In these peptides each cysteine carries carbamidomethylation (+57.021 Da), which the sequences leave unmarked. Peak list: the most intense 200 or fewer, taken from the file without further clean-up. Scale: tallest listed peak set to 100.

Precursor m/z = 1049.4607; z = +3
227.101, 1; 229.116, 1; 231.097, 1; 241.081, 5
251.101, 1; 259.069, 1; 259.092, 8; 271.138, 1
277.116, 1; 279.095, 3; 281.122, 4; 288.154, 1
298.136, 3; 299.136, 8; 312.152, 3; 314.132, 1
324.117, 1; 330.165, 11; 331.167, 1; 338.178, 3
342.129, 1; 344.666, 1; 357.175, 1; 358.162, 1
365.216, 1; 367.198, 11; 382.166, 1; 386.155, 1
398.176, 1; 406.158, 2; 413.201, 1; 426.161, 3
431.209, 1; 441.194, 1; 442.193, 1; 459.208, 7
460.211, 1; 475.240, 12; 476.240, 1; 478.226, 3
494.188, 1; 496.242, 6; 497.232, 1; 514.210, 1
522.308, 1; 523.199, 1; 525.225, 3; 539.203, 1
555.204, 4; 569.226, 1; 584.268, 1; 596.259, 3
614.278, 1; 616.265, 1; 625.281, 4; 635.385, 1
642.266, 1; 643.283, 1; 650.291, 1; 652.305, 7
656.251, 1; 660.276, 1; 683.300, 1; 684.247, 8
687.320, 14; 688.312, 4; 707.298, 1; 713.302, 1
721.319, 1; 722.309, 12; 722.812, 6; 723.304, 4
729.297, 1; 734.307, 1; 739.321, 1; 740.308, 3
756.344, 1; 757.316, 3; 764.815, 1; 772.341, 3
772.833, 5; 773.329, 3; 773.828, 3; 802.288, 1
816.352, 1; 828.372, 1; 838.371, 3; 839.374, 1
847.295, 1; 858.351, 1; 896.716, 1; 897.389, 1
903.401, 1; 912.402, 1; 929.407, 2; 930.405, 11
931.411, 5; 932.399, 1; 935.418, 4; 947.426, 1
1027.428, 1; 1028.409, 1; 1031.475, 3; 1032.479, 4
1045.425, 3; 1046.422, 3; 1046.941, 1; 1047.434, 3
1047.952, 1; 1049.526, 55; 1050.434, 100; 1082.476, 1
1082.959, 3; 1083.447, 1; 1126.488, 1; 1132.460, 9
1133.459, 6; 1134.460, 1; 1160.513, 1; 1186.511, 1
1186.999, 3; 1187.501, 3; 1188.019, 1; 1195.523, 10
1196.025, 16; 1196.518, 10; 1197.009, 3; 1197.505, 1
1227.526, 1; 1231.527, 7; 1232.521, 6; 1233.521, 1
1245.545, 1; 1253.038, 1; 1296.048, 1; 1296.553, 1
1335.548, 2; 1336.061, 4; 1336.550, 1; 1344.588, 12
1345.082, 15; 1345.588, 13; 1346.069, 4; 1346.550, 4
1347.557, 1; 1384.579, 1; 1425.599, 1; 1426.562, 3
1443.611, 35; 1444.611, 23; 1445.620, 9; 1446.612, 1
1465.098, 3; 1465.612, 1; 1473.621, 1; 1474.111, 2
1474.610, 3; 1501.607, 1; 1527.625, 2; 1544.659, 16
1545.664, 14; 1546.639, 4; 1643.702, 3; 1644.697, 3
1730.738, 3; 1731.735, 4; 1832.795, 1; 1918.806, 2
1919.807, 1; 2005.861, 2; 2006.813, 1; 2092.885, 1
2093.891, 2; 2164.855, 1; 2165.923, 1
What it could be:
  TVEEPSNPEASSSTSVTPDVSDNEPDHYR - 99%
PTMs: none
Chemical formula: C129H196N36O56
Precursor error: +0.2 ppm
Explained intensity: 59%
Backbone bonds with an ion: 23 of 28
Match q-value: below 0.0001
Source protein: Phosphatidylinositol 3,4,5-trisphosphate 3-phosphatase and dual-specificity protein phosphatase PTEN (Pten, O08586)
Precursor neutral mass: 3145.360 Da
Stretches of unproven order: T1-V2, P8-E9, S13-T14, P25-D26, Y28-R29
Matched peaks: 227.10 internal-EP; 229.12 internal-VE; 231.10 internal-EE-CO; 241.08 internal-EE-H2O; 259.09 internal-EE; 281.12 internal-PSN-H2O; 288.15 internal-TSV; 298.14 internal-PEA; 299.14 internal-PSN; 312.15 b3-H2O; 314.13 internal-EPS; 324.12 internal-EPD-H2O; 330.17 b3; 331.17 b3 isotope; 338.18 y2; 342.13 internal-EPD; 358.16 internal-VEE; 413.20 internal-VTPD; 431.21 a4; 441.19 b4-H2O; 459.21 b4; 460.21 b4 isotope; 475.24 y3; 476.24 y3 isotope; 514.21 y8-H2O^2; 525.23 internal-PSNPE; 616.27 y10^2; 625.28 b6-H2O; 643.28 b6; 687.32 y5; 713.30 y12-H2O^2; 722.31 y12^2; 722.81 y12^2 isotope; 739.32 b7-H2O; 740.31 b7-NH3; 772.83 y13^2; 773.33 y13^2 isotope; 773.83 y13^2 2nd isotope; 816.35 y6; 912.40 y7-H2O; 930.41 y7; 931.41 y7 isotope; 1027.43 y8-H2O; 1028.41 y8-NH3; 1045.43 y8; 1046.42 y8 isotope; 1046.94 y19^2; 1047.43 y19^2 isotope; 1082.48 y20^2; 1132.46 y9; 1133.46 y9 isotope; 1134.46 y9 2nd isotope; 1186.51 y22-H2O^2; 1187.00 y22-NH3^2; 1187.50 y22-NH3^2 isotope; 1195.52 y22^2; 1196.03 y22^2 isotope; 1196.52 y22^2 2nd isotope; 1231.53 y10; 1232.52 y10 isotope; 1233.52 y10 2nd isotope; 1296.05 y24^2; 1296.55 y24^2 isotope; 1335.55 y25-H2O^2; 1336.06 y25-H2O^2 isotope; 1344.59 y25^2; 1345.08 y25^2 isotope; 1345.59 y25^2 2nd isotope; 1346.55 y11; 1347.56 y11 isotope; 1425.60 y12-H2O; 1426.56 y12-NH3; 1443.61 y12; 1444.61 y12 isotope; 1445.62 y12 2nd isotope; 1446.61 y12 3rd isotope; 1465.10 y27-NH3^2; 1465.61 y27-NH3^2 isotope; 1473.62 y27^2; 1474.11 y27^2 isotope; 1474.61 y27^2 2nd isotope; 1527.63 y13-NH3; 1544.66 y13; 1545.66 y13 isotope; 1643.70 y14; 1644.70 y14 isotope; 1730.74 y15; 1731.74 y15 isotope; 1918.81 y17; 1919.81 y17 isotope; 2005.86 y18; 2092.89 y19; 2093.89 y19 isotope

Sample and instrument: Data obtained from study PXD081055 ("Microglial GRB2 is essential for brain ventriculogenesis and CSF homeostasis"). The sample analysed here came from Mus musculus. Whole brain lysed in RIPA, reduced, alkylated, chloroform/methanol precipitated, LysC/trypsin digested, C18 desalted; nanoLC (nanoACQUITY C18, 180 min gradient) on Q Exactive Plus, data-dependent top-20 HCD, label-free quantification. Sample conditions: material: whole brain; genotype: microglia-specific Grb2 knockout (Cx3cr1-Cre Grb2 fl/fl); health: hydrocephalus. Protease: trypsin. Peptides were fragmented with HCD and the spectra were recorded on Q Exactive Plus.